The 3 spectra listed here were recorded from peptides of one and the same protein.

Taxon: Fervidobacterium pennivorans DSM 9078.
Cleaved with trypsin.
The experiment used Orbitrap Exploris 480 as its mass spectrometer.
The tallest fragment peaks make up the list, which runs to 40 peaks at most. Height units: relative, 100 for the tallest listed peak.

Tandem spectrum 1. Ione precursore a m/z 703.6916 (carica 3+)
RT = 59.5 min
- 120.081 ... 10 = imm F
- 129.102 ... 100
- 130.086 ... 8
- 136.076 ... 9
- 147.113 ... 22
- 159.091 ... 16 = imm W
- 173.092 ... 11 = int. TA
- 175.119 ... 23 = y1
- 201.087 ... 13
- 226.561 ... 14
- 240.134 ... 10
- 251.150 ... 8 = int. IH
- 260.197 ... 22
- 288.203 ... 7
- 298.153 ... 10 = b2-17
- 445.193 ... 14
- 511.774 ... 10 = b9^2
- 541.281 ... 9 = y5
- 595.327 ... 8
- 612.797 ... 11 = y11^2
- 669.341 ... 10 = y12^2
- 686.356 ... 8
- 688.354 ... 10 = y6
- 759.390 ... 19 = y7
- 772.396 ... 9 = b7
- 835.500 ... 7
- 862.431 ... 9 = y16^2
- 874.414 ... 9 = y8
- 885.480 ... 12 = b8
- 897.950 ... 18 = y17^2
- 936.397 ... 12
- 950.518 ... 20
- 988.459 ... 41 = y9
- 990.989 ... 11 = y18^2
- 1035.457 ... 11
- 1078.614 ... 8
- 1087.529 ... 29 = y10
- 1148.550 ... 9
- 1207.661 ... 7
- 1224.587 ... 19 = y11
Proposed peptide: KWASLADIHVNDAFGTAHR (0.99)

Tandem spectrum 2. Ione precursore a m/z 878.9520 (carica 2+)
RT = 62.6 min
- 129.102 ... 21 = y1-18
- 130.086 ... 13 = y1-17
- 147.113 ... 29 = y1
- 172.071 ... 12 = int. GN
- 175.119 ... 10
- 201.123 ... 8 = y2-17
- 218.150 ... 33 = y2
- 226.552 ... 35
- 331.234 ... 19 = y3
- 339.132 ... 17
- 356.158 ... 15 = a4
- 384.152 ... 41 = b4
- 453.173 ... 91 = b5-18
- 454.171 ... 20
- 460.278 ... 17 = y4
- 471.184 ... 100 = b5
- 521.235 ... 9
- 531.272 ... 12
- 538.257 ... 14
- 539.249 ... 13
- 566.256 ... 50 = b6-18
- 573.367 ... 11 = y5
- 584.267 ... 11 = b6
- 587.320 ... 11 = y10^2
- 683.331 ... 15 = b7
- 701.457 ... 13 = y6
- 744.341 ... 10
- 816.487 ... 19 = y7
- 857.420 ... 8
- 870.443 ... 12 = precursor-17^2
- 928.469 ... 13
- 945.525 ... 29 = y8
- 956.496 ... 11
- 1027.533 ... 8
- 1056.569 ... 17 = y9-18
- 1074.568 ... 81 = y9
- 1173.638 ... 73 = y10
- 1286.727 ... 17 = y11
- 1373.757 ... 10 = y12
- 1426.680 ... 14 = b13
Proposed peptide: [-17.0265]-QTGNSLVEEDKIELAK (0.99)

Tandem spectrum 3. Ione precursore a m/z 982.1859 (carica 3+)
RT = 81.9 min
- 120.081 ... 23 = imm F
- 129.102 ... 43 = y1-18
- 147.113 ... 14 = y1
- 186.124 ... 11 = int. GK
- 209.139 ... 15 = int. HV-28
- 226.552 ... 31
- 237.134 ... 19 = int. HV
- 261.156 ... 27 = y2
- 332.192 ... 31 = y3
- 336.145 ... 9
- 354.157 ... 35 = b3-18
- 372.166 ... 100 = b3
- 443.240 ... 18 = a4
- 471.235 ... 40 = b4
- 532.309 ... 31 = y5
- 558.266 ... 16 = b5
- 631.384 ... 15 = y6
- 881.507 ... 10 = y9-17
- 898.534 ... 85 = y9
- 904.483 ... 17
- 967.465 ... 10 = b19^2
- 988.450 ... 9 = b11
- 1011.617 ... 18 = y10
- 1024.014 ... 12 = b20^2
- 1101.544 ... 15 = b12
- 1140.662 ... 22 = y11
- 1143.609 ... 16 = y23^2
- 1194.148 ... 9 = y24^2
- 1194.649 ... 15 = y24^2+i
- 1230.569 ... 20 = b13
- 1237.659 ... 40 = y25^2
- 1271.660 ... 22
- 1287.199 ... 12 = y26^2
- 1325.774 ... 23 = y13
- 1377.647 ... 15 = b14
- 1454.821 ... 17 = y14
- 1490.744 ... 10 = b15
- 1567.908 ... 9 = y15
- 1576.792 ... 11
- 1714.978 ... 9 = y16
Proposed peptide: FSHVSTGGGASLEFLEGKELPGIVSIANK (0.99)

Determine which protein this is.
Phosphoglycerate kinase (pgk, H9UA74).

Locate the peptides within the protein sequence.
KWASLADIHVNDAFGTAHR (133-151), QTGNSLVEEDKIELAK (232-247), FSHVSTGGGASLEFLEGKELPGIVSIANK (369-397).

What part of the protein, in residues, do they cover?
Residues covered: 64; residues in the protein: 399; coverage: 16%.